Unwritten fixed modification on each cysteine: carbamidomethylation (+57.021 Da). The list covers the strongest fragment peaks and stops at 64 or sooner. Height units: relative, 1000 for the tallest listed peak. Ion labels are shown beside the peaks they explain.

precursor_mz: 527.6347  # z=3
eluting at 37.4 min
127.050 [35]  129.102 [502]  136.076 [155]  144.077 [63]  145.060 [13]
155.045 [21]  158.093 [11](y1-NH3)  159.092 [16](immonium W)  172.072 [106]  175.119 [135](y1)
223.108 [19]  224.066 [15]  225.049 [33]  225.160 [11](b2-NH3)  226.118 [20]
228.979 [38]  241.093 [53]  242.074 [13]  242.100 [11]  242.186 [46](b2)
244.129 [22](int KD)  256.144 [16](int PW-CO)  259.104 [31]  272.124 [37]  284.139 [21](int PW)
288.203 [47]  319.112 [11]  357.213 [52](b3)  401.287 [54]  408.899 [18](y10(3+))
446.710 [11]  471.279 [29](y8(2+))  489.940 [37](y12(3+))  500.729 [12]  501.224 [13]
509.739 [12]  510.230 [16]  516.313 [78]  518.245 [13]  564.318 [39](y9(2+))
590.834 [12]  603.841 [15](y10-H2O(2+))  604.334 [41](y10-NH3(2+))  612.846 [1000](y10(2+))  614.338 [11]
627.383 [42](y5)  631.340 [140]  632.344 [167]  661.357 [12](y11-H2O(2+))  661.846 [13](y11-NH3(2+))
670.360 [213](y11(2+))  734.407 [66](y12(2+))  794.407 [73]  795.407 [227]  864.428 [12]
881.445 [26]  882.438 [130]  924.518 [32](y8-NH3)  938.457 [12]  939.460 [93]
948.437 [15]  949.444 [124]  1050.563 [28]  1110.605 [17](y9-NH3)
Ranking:
1. LKDPWTGRPLLER, probability 99%
Modifications: none
Chemical formula: C72H117N21O19
Monoisotopic mass: 1579.8835 Da
Share of listed intensity explained: 43%
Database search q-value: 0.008
Order not shown by the fragments: T6-R8, P9-E12

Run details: Sample conditions: organism: Metallosphaera javensis and Candidatus Micrarchaeota ARM-1; material: whole cells; treatment: co-culture with symbiont ARM-1. Protease: trypsin. The instrument in this experiment was Orbitrap Exploris 480; ions were fragmented by HCD.